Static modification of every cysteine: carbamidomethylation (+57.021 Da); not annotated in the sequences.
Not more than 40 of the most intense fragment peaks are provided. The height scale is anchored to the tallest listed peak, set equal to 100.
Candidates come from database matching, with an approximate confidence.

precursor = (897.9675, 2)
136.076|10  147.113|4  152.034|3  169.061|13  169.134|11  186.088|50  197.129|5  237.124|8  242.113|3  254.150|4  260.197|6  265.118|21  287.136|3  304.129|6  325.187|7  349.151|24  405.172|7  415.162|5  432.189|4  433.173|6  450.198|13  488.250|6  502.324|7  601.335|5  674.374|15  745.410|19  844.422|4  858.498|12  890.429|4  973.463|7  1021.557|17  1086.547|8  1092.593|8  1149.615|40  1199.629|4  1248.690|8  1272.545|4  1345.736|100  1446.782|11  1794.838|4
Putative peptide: GQYTPVGAYLAGDEIIK (very strong, 99%)
Mods: none; Chemical formula: C82H127N19O26; Monoisotopic mass: 1793.9200 Da; Precursor mass error: +0.3 ppm; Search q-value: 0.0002; Precursor neutral mass: 1793.920 Da; Order not fixed by the main ion series: G1-Q2, G12-D13, E14-I15
Peak assignments: 147.113 (y1+) | 260.197 (y2+) | 502.324 (y4+) | 674.374 (y6+) | 745.410 (y7+) | 858.498 (y8+) | 1021.557 (y9+) | 1092.593 (y10+) | 1149.615 (y11+) | 1248.690 (y12+) | 1345.736 (y13+) | 1446.782 (y14+) | 186.088 (b2+) | 349.151 (b3+) | 450.198 (b4+) | 169.061 (b2-NH3+) | 432.189 (b4-H2O+) | 433.173 (b4-NH3+) | 169.134 (internal-PV-CO) | 197.129 (internal-PV) | 237.124 (internal-YT-CO) | 254.150 (internal-PVG) | 265.118 (internal-YT) | 325.187 (internal-PVGA) | 488.250 (internal-PVGAY) | 601.335 (internal-PVGAYL) | 136.076 (Imm-Y)

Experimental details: Sample from Verticillium dahliae JR2. Conditions of this sample: strain: JR2; material: mycelium; medium: simulated xylem medium; time: 2 days; extract: GFP pull-down eluate. The protease used was trypsin. Tandem mass spectra were obtained on Q Exactive HF. Peaks come from MaxQuant's processed lists, in which most multiply charged fragments are given as 1+.